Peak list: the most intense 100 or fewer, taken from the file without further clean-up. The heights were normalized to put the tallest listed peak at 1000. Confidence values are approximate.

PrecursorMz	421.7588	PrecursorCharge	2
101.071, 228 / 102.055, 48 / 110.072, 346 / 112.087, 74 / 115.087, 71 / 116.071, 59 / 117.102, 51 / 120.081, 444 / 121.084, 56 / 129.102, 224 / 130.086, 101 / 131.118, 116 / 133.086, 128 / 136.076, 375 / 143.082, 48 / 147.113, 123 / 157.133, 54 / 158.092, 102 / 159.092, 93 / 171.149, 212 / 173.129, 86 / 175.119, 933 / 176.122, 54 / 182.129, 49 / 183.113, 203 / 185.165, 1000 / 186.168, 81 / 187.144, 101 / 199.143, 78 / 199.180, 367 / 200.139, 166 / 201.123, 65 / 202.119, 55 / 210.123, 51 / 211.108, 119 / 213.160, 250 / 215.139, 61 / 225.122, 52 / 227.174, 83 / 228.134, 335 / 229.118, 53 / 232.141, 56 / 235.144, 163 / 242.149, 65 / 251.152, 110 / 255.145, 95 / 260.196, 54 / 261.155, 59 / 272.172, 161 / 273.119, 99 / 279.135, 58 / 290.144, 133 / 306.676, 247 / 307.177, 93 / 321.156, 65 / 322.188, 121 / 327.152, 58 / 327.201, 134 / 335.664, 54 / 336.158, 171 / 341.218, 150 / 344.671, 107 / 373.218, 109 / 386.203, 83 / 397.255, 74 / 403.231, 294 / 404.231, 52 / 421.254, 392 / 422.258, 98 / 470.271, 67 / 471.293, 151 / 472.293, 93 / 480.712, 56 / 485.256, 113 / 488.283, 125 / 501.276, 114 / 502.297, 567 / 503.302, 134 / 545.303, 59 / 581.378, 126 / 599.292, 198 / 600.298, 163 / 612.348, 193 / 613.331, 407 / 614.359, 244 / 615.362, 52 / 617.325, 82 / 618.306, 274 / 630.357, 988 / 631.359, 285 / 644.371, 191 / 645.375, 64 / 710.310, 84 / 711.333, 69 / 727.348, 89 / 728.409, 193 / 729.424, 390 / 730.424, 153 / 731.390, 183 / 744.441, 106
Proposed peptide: IVQVIDR, 99%
Mods: none | Monoisotopic mass: 841.5022 Da | From protein: E3 ubiquitin-protein ligase Bre1 (Bre1, Q9VRP9) | Position in protein: 160-166 | Stretches of unproven order: none
Annotated peaks: 101.071 [Imm-Q]; 112.087 [Imm-R-NH3]; 158.092 [y1-NH3]; 175.119 [y1]; 176.122 [y1 M+1]; 185.165 [a2]; 186.168 [a2 M+1]; 213.160 [b2]; 273.119 [y2-NH3]; 290.144 [y2]; 306.676 [y5-H2O++]; 307.177 [y5-H2O++ M+1]; 327.201 [internal-VQV]; 341.218 [b3]; 386.203 [y3-NH3]; 403.231 [y3]; 404.231 [y3 M+1]; 502.297 [y4]; 503.302 [y4 M+1]; 612.348 [y5-H2O]; 613.331 [y5-NH3]; 630.357 [y5]; 631.359 [y5 M+1]; 729.424 [y6]; 730.424 [y6 M+1]

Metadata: Taxon: Drosophila melanogaster. Enzymatic digestion was performed using trypsin. For these measurements the instrument was Q Exactive and fragmentation was done by HCD.